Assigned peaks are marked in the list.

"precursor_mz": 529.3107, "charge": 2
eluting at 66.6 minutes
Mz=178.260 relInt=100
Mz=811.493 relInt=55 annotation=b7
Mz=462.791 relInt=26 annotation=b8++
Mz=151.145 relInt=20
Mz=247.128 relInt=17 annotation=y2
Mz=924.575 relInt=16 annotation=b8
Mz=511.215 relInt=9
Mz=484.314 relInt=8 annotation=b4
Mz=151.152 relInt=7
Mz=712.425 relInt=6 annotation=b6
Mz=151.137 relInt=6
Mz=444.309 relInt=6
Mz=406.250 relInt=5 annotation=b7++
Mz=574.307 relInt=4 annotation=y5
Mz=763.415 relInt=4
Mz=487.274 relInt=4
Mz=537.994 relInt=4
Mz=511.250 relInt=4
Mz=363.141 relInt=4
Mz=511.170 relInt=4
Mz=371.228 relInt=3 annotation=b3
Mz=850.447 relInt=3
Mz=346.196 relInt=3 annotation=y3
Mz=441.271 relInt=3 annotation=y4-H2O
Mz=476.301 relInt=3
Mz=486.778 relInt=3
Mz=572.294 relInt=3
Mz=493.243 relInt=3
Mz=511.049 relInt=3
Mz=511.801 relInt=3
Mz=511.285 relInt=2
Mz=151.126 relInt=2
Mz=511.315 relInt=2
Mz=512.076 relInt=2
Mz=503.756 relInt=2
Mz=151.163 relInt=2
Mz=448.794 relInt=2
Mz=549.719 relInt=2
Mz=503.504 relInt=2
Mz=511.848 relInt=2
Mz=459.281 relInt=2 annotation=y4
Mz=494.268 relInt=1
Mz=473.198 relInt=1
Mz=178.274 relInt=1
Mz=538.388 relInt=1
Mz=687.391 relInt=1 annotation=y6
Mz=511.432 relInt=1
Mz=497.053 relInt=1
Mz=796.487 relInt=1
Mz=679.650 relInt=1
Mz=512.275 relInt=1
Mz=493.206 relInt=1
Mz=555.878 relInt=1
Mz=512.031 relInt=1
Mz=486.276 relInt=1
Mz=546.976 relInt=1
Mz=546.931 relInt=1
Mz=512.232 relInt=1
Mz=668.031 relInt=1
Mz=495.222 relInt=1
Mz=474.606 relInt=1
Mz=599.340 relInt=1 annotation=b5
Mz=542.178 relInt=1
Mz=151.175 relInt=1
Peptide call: KEIIDLVLD [very high]
Chemical formula: C48H84N10O16 | Calculated mass: 1056.6067 Da | Matched intensity: 39% | Bond coverage: 6 of 8 | Precursor neutral mass: 1056.607 Da

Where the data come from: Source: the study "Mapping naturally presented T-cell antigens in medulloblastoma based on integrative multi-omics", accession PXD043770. organism=Homo sapiens. Recorded for this sample: material: brain tumor tissue; clinical group: medulloblastoma; extract: HLA class I immunoprecipitation (W6/32). Digestion enzyme: none used. Acquisition details: instrument Orbitrap Fusion Lumos, fragmentation CID.